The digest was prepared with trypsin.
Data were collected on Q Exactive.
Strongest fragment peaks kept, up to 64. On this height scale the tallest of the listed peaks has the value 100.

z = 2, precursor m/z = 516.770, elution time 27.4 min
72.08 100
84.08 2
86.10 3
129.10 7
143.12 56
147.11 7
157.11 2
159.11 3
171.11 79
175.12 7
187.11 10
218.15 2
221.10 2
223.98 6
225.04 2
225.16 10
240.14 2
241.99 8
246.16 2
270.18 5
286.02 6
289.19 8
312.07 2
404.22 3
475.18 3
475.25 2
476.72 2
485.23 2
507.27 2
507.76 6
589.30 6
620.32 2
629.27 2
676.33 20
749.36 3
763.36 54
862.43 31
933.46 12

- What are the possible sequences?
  {"VAVSSNADAAK": 0.99}

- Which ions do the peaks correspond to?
  72.08 imm. V | 84.08 imm. K-NH3 | 129.10 y1-H2O | 143.12 a2 | 147.11 y1 | 159.11 internal VS-CO | 171.11 b2 | 187.11 internal VS | 218.15 y2 | 270.18 b3 | 289.19 y3 | 404.22 y4 | 475.25 y5 | 589.30 y6 | 676.33 y7 | 763.36 y8 | 862.43 y9 | 933.46 y10

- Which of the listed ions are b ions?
  b2 and b3.